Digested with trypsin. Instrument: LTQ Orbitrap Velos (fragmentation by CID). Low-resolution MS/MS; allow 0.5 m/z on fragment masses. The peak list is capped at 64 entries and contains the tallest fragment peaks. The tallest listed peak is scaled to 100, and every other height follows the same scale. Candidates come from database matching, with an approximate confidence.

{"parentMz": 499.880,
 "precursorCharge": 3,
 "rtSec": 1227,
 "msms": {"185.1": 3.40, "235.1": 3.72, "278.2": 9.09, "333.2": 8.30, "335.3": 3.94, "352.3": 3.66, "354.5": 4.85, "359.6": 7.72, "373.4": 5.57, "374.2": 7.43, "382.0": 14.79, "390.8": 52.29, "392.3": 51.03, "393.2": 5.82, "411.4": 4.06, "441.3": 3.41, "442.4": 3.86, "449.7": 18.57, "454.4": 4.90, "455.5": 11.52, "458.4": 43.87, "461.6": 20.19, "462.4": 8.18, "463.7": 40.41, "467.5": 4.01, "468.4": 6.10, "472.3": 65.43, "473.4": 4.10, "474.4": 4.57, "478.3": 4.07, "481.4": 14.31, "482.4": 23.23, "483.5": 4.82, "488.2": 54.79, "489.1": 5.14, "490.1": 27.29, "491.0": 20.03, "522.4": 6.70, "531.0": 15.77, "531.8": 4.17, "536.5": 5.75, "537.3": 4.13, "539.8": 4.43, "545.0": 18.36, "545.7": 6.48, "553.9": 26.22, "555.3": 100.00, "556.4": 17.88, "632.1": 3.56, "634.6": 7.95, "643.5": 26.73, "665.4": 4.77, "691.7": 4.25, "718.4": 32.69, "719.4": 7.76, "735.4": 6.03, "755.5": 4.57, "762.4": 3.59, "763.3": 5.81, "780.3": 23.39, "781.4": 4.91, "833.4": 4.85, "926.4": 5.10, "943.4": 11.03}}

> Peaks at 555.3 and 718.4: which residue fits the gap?
The spacing of 163.1 matches tyrosine (Y), whose residue mass is 163.1.

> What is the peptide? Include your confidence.
DPSHNNDYYGTSK (near certain, 99%)

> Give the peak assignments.
y_5 at 555.3; b_8 2+ at 472.3; b_7 2+ at 390.8; y_4 at 392.3; y_6 at 718.4; y_11 2+ at 643.5; b_9 2+ at 553.9; b_7 at 780.3; y_12 3+ at 461.6; y_5 isotope at 556.4; y_9 2+ at 531.0; b_8 at 943.4; y_5 2+ at 278.2; b_6 2+ at 333.2; y_6 isotope at 719.4; y_4-H2O at 374.2; y_4 isotope at 393.2; b_7-NH3 at 763.3; b_8-NH3 at 926.4; b_7 isotope at 781.4; y_7 at 833.4; b_6 at 665.4; y_8 2+ at 474.4; y_3 at 335.3; a_2 at 185.1

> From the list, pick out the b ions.
b6, b7, b8 and b9.

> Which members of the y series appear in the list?
y3, y4, y5, y6, y7, y8, y9, y11 and y12.

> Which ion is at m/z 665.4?
The annotation at m/z 665.4 is b_6, which stands for the first 6 residues (DPSHNN), charge 1+.